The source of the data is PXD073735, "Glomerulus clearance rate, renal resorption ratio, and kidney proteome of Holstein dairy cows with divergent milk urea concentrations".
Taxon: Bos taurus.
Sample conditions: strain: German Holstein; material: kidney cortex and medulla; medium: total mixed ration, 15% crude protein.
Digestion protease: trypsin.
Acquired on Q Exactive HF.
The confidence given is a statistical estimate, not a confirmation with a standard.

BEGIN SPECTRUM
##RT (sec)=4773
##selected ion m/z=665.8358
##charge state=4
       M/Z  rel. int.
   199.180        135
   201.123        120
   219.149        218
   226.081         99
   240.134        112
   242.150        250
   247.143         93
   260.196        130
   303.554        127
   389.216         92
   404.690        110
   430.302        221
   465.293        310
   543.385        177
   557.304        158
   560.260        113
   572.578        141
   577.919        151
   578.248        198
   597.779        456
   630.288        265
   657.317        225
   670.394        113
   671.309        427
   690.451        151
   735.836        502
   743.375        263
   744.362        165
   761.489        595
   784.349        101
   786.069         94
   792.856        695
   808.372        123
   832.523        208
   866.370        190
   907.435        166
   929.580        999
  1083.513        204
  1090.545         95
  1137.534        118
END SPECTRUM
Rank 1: IQYHEHVTEGFENM(+15.99)PAAFIGLLK
Assignment confidence: 99%
PTMs: oxidation on M14
Precursor mass error: +1.4 ppm
Bonds covered: 15 of 22
Protein match: Prostaglandin reductase 1 (PTGR1, Q3SZJ4)
Protein positions: 296-318
Measured neutral mass: 2659.314 Da
Residues the ladder does not order: I1-Q2, Y3-E5, T8-E9, F11-E12, G20-L21, L22-K23
Matched peaks:
- int(VT), 201.12
- int(PAA), 240.13
- b2, 242.15
- y2, 260.20
- int(AFIG), 389.22
- b6 2+, 404.69
- y4, 430.30
- y9 2+, 465.29
- y5, 543.39
- int(PAAFIG), 557.30
- b9-H2O 2+, 560.26
- b14 3+, 577.92
- b14 3+ isotope, 578.25
- b10 2+, 597.78
- b5, 671.31
- y6, 690.45
- b12 2+, 735.84
- y7, 761.49
- b13-NH3 2+, 784.35
- b13 2+, 792.86
- b6, 808.37
- y8, 832.52
- b14 2+, 866.37
- b7, 907.44
- y9, 929.58
- b9, 1137.53